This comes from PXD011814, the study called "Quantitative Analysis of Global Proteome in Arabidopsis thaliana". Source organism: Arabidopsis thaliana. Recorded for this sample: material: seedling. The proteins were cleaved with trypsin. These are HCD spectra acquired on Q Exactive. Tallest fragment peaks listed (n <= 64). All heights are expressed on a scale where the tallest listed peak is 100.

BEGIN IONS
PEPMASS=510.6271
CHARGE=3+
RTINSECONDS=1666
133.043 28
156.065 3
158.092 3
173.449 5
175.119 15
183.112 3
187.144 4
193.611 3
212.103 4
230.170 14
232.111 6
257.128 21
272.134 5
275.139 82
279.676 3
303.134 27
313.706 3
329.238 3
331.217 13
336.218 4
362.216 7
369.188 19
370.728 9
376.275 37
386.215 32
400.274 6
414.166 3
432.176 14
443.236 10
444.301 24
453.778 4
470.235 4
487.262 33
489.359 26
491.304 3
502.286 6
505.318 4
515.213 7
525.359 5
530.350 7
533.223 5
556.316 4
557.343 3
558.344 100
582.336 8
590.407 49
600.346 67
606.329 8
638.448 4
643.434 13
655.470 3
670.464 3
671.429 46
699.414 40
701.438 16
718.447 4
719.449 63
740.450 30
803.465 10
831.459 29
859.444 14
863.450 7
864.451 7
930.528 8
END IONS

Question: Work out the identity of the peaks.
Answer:
| m/z | ion |
|---|---|
| 175.12 | y(1) |
| 386.22 | y(3) |
| 193.61 | y(3)++ |
| 487.26 | y(4) |
| 600.35 | y(5) |
| 699.41 | y(6) |
| 859.44 | y(7) |
| 331.22 | b(1) |
| 444.30 | b(2) |
| 558.34 | b(3) |
| 671.43 | b(4) |
| 831.46 | b(5) |
| 930.53 | b(6) |
| 158.09 | y(1)-NH3 |
| 272.13 | y(2)-NH3 |
| 369.19 | y(3)-NH3 |
| 470.24 | y(4)-NH3 |
| 582.34 | y(5)-H2O |
| 530.35 | a(3) |
| 643.43 | a(4) |
| 803.47 | a(5) |
| 212.10 | internal PN |
| 133.04 | imm. C(cam) |
| 230.17 | intact tag |

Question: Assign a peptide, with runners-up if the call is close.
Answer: [TMT6plex]-TLNLC[Carbamidomethyl]VLTPNR
Assignment confidence: secure

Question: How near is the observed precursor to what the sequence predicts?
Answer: Calc. m/z 510.6272, error -0.2 ppm.

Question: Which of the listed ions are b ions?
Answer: b1, b2, b3, b4, b5 and b6.

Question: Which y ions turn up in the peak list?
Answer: y1, y3, y4, y5, y6 and y7.